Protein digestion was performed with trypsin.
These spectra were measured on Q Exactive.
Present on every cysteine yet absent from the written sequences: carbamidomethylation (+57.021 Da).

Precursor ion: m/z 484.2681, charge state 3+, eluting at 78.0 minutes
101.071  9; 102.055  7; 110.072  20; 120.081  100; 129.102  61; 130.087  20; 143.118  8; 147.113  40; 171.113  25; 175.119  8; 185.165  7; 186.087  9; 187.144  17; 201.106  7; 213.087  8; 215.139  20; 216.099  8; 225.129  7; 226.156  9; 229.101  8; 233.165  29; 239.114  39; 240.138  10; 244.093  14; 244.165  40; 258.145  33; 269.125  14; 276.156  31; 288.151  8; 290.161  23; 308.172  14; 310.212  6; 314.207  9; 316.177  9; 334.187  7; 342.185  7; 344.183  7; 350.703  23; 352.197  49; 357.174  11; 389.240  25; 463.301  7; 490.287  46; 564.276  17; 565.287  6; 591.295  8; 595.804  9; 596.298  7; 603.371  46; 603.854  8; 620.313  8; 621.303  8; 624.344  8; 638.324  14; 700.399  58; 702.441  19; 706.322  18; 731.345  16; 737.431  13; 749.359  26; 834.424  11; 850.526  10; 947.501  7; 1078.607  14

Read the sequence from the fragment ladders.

Neutral mass 1449.782 Da (precursor m/z 484.2681, 3+).

Stepping through the y ions from the C-terminus, beginning from water plus a proton (19.018):
y1 147.113: +128.095 = K
y2 276.156: +129.043 = E
y3 389.240: +113.084 = L/I
y4 490.287: +101.047 = T
y5 603.371: +113.084 = L/I
y6 702.441: +99.070 = V
Difference between MH+ and the last y ion: 748.35 = a gap that this step does not resolve

b series, read from the N-terminus, starting from a proton (1.007):
b2 239.114: +238.107 = a gap (could be H + T, in either order)
b3 352.197: +113.083 = L/I
b5 564.276: +212.079 = a gap (could be D + P, in either order)
b6 621.303: +57.027 = G
b7 749.359: +128.056 = Q

Partial sequence: [238.107]L[212.079]GQVLTLEK. I and L are not distinguished.

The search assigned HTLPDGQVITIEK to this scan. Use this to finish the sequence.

Gap 238.107 -> HT (238.107)
Gap 212.079 -> PD (212.080)
Its calculated mass is 1449.783 Da, and the precursor gives 1449.782.

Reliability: very high
Peak assignments:
147.11 → y1
276.16 → y2
389.24 → y3
490.29 → y4
603.37 → y5
702.44 → y6
239.11 → b2
352.20 → b3
225.13 → b4++
564.28 → b5
621.30 → b6
749.36 → b7
129.10 → y1-H2O
130.09 → y1-NH3
258.15 → y2-H2O
334.19 → b3-H2O
731.35 → b7-H2O
314.21 → internal VIT
344.18 → internal TIE
101.07 → Imm-Q
102.06 → Imm-E
110.07 → Imm-H